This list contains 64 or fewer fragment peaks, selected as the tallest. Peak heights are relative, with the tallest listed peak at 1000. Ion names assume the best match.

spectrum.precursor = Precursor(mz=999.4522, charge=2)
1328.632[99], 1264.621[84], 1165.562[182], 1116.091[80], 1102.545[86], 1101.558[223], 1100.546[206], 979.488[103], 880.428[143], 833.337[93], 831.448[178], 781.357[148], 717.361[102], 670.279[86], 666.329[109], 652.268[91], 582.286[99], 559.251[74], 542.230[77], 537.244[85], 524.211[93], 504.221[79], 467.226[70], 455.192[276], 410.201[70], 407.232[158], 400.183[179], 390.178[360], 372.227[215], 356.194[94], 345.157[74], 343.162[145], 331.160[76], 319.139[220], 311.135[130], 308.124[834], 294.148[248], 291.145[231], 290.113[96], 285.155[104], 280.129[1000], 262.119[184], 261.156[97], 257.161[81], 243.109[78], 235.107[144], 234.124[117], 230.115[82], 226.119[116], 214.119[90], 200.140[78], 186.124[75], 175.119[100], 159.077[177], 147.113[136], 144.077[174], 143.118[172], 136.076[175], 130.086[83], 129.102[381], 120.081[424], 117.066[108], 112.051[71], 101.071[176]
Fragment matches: y1 = 147.113 | y2 = 294.148 | y3 = 407.232 | y5 = 666.329 | y6 = 781.357 | y7 = 880.428 | y8 = 979.488 | y10 = 1165.562 | y11 = 1328.632 | b2 = 308.124 | b3 = 455.192 | b4 = 542.230 | b5 = 670.279 | b6 = 833.337 | y1-H2O = 129.102 | y1-NH3 = 130.086 | y6-CH4SO = 717.361 | y10-CH4SO = 1101.558 | y11-CH4SO = 1264.621 | b2-H2O = 290.113 | b4-H2O = 524.211 | b5-H2O = 652.268 | a1 = 117.066 | a2 = 280.129 | internal FS = 235.107 | Q immonium = 101.071 | F immonium = 120.081 | Y immonium = 136.076
Peptide candidates:
1. (cam)-SYFSQYGEVVDC(cam)VIM(ox)K: 70%
Observed mass: 1996.890 Da

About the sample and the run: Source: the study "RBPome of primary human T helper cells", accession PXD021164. The sample originates from Homo sapiens. Recorded for this sample: material: CD4+ T helper cells (TH0 culture); treatment: UV crosslinking; extract: oligo-dT RNA interactome capture eluate, RNase treated. The sample was digested using trypsin. MS2 spectra: HCD, acquired on Q Exactive HF.